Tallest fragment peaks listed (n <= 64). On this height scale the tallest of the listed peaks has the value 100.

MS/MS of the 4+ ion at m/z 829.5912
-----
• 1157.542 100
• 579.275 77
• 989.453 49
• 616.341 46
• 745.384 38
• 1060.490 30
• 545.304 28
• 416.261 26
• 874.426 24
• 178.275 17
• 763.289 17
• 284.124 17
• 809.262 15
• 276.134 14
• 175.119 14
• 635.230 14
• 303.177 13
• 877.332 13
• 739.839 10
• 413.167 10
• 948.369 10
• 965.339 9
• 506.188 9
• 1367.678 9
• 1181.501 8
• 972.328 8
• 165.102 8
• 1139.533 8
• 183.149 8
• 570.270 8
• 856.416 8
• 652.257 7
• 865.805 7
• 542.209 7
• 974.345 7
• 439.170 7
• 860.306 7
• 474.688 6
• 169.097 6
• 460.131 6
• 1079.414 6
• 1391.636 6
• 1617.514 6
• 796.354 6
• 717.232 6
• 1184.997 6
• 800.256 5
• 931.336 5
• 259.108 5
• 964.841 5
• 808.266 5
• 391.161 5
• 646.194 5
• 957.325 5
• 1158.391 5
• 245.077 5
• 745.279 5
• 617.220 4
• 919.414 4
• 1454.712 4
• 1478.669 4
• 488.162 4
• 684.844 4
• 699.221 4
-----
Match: FQDDEQNAGEDDNDIMSPLPADEEAELQR, carrying an aluminium ion in place of three protons (+23.958 Da) at an undetermined site (0.90)
Source protein: DNA replication licensing factor MCM3 (MCM3, P24279)
Residues: 808-836
Protein's organism: Saccharomyces cerevisiae
Marked peaks:
internal PA	169.097
y1	175.119
internal DE	245.077
b2-NH3	259.108
b2	276.134
internal PAD	284.124
y2	303.177
b3	391.161
internal PADE	413.167
y3	416.261
internal QDDE	488.162
b4	506.188
internal PADEE	542.209
y4	545.304
y10-H2O²⁺	570.270
y10²⁺	579.275
y5	616.341
b5-H2O	617.220
b5	635.230
b6-H2O	745.279
y6	745.384
b6	763.289
y7-H2O	856.416
b7-NH3	860.306
y7	874.426
b7	877.332
y16²⁺	919.414
b8-NH3	931.336
b8	948.369
y8	989.453
y9	1060.490
y10-H2O	1139.533
y10	1157.542
y12	1367.678
y13	1454.712
b14	1617.514

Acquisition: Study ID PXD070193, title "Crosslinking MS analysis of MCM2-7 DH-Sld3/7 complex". Organism(s): Saccharomyces cerevisiae. Crosslinking mass spectrometry was used to check the 3D organisation of the phosphorylated MCM2-7 double hexamer bound to Sld3-Sld7, especially the flexible Sld3/7 regions, in support of cryo-EM models. A single BS3-crosslinked preparation was digested and fractionated by size exclusion chromatography, and each fraction was analysed by LC-MS/MS, with some fractions injected twice. Recorded for this sample: run type: fraction series; material: purified MCM2-7 double hexamer-Sld3/Sld7 protein complex; treatment: BS3 crosslinking; dose: 5 mM BS3; extract: tryptic peptides, size exclusion enriched crosslinked peptides; fraction: SEC fraction 7. The digesting enzyme was trypsin. Instrument for these spectra: Orbitrap Fusion Lumos.